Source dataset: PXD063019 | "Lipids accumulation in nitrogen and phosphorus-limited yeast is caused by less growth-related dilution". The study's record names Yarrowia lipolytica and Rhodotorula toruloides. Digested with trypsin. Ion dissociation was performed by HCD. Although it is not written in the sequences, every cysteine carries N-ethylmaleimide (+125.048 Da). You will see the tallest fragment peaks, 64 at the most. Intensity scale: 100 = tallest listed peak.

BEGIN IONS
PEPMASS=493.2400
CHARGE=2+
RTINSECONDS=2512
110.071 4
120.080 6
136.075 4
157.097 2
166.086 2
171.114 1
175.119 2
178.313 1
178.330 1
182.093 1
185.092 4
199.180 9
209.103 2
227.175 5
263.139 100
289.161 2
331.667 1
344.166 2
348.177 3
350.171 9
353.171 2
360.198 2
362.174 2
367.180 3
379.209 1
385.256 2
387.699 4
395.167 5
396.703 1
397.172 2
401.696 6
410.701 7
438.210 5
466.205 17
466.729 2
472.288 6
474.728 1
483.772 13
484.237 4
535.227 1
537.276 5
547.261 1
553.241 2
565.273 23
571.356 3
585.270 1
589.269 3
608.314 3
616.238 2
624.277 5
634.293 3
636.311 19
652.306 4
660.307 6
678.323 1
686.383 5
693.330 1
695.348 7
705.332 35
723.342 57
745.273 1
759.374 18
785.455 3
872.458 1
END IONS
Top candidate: GAEHAVASPF
Est. probability: 99%
Other possibilities: none in contention
Modifications: none; Formula: C44H64N12O14; Monoisotopic mass: 984.4665 Da; Matched intensity: 71%; Bond coverage: 6 of 9; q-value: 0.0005; Measured neutral mass: 984.465 Da
Explained peaks: y2 = 263.14, b8 = 723.34, b8-H2O = 705.33, b6 = 565.27, b7 = 636.31, b5 = 466.21, y3 = 350.17, b9(2+) = 410.70, a8 = 695.35, Imm-F = 120.08, b9-H2O(2+) = 401.70, b4 = 395.17, a6 = 537.28, a5 = 438.21, precursor-H2O(2+) = 484.24, Imm-H = 110.07, internal SP = 185.09, a7 = 608.31, b8-H2O(2+) = 353.17, internal HA = 209.10, internal SP-CO = 157.10, y1 = 166.09, b8(2+) = 362.17, internal HAVA = 379.21, b6-H2O = 547.26, internal AV = 171.11